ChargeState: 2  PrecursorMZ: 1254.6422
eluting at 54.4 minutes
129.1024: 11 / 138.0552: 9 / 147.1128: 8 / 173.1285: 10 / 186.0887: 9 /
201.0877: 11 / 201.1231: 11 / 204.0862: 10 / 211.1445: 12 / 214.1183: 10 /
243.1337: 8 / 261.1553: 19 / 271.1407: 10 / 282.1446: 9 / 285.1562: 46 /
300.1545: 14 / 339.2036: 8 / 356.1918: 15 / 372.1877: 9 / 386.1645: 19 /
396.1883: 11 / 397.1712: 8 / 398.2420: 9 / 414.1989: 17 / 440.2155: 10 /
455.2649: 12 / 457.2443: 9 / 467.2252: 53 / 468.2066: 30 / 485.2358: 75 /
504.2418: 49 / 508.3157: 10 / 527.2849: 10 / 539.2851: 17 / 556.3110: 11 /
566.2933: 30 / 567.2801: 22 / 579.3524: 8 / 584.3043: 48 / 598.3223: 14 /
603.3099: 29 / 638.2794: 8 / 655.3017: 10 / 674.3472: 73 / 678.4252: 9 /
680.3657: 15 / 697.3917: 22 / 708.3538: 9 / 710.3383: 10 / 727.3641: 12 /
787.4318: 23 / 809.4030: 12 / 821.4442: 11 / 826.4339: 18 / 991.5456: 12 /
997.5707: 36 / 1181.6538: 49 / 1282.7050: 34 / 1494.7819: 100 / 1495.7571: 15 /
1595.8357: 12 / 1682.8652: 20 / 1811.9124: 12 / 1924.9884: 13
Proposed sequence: EAVNAVLESTPDTPSPLIAVNENK
Confidence: 0.99
PTMs: none | Residues whose order the peaks leave open: E1-A2, P11-D12, P14-S15, P16-L17, N21-E22
Ion assignments: 129.1024 = y1-H2O; 147.1128 = y1; 186.0887 = internal-NA; 201.0877 = b2; 211.1445 = internal-PL; 214.1183 = internal-VN; 243.1337 = internal-LE; 261.1553 = y2; 282.1446 = b3-H2O; 285.1562 = internal-AVN; 300.1545 = b3; 356.1918 = internal-AVNA; 372.1877 = y3-H2O; 396.1883 = b4-H2O; 397.1712 = b4-NH3; 398.2420 = internal-NAVL; 414.1989 = b4; 457.2443 = a5; 467.2252 = b5-H2O; 468.2066 = b5-NH3; 485.2358 = b5; 504.2418 = y4; 508.3157 = internal-PSPLI; 556.3110 = a6; 566.2933 = b6-H2O; 567.2801 = b6-NH3; 579.3524 = internal-PSPLIA; 584.3043 = b6; 603.3099 = y5; 674.3472 = y6; 680.3657 = b7-NH3; 697.3917 = b7; 787.4318 = y7; 809.4030 = b8-NH3; 826.4339 = b8; 997.5707 = y9; 1181.6538 = y11; 1282.7050 = y12; 1494.7819 = y14; 1595.8357 = y15; 1682.8652 = y16; 1811.9124 = y17; 1924.9884 = y18

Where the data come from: Organism: Saccharomyces cerevisiae. Sample details: material: affinity-purified protein complexes from cell lysate; medium: YPD rich medium; time: grown to OD600 1.0; extract: anti-FLAG or IgG bead affinity purification, on-bead trypsin digest. The digesting enzyme was trypsin. How were the spectra acquired? On Q Exactive HF, using HCD.